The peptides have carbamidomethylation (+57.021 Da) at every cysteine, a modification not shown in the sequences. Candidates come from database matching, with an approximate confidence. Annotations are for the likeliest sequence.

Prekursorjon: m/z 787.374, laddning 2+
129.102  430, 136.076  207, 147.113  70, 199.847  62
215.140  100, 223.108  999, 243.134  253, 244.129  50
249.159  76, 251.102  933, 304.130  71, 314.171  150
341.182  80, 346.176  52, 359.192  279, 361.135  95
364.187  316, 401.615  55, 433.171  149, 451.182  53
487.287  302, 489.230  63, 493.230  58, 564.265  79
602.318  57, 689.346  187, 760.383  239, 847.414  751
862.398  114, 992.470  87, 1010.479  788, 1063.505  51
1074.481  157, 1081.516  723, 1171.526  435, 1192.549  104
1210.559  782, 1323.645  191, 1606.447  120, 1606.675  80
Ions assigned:
- 223.108: a2
- 251.102: b2
- 1010.479: y9
- 1210.559: y11
- 847.414: y8
- 1081.516: y10
- 129.102: y1-H2O
- 364.187: b3
- 487.287: y4
- 359.192: y3
- 243.134: IE internal
- 760.383: y7
- 136.076: imm(Y)
- 1323.645: y12
- 689.346: y6
- 314.171: IEA internal
- 1192.549: y11-H2O
- 215.140: IE-CO internal
- 361.135: SASD internal
- 992.470: y9-H2O
- 341.182: y3-H2O
- 564.265: b5
- 147.113: y1
- 493.230: b4
- 602.318: y5
- 451.182: EAYS internal
- 346.176: b3-H2O
- 1063.505: y10-H2O
- 244.129: y2-H2O
Possible identities:
#1 SYIEAYSASDKPDK [0.99]
Elemental formula: C69H104N16O26 | Explained intensity: 86% | Cleavages seen: 11 of 13 | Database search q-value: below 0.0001

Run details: The sample under study is from Schistosoma mansoni. Digestion was done with trypsin.